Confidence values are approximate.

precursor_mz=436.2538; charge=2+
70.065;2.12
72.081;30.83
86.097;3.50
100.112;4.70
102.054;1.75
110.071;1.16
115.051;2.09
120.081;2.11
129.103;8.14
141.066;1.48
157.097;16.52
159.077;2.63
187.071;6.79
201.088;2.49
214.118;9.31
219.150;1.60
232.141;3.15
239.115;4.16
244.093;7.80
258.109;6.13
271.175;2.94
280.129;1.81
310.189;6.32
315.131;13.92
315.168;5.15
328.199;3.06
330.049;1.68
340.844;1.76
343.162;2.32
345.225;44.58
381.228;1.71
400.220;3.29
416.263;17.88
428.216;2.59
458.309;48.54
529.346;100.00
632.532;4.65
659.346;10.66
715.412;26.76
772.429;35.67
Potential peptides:
- NIDALLGR, fairly high
PTMs: none | Chemical formula: C37H66N12O12 | Error: +0.8 ppm | Protein match: RNA-binding protein Raly (Raly, Q64012) | Location: 200-207 | Peptide ends: one end was not made by the enzyme | Order taken from the database: N1-D3, G7-R8
Peak labels: 86.10 imm L/I; 159.08 int(DA-CO); 187.07 int(DA); 232.14 y2; 315.17 a3; 328.20 y3-NH3; 343.16 b3; 345.23 y3; 458.31 y4; 529.35 y5

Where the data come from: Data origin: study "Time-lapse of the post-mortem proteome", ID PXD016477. The sample was sourced from Mus musculus. The sample: strain: CBB6F1; material: mandible (dentary); genotype: wild type; treatment: post-mortem at 21 °C; time: 24 h post-mortem. Digestion protease: trypsin. These spectra were measured on Q Exactive.